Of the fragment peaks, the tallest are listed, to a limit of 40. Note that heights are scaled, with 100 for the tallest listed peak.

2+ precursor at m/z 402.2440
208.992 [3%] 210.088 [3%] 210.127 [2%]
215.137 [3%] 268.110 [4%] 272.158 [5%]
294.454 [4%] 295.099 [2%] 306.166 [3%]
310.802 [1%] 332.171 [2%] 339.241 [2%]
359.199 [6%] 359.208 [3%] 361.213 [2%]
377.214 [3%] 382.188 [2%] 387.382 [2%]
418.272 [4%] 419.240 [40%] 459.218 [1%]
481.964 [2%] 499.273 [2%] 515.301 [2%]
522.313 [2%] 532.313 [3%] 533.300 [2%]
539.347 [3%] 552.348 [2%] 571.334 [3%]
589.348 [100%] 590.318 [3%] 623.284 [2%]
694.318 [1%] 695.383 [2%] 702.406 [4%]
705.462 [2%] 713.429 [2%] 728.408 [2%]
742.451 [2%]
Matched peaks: y(3)+ +PFR at 419.240; y(5)+ +GL at 589.348; b(2)+ +TL at 215.137; b(3)+ +G at 272.158; y(4)-NH3+ at 515.301
Top candidate: TLGLPFR (75%)
Observed mass: 802.473 Da

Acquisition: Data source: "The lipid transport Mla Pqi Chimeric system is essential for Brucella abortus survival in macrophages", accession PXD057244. Origin (species): Brucella abortus. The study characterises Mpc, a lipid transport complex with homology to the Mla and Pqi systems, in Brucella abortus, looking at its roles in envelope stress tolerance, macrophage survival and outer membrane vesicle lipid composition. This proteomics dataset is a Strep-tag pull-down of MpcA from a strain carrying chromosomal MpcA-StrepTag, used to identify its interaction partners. Sample details: material: cell lysate; extract: Strep-tag affinity pull-down of MpcA (MagStrep XT beads). Protease used: trypsin. Source instrument: timsTOF Pro.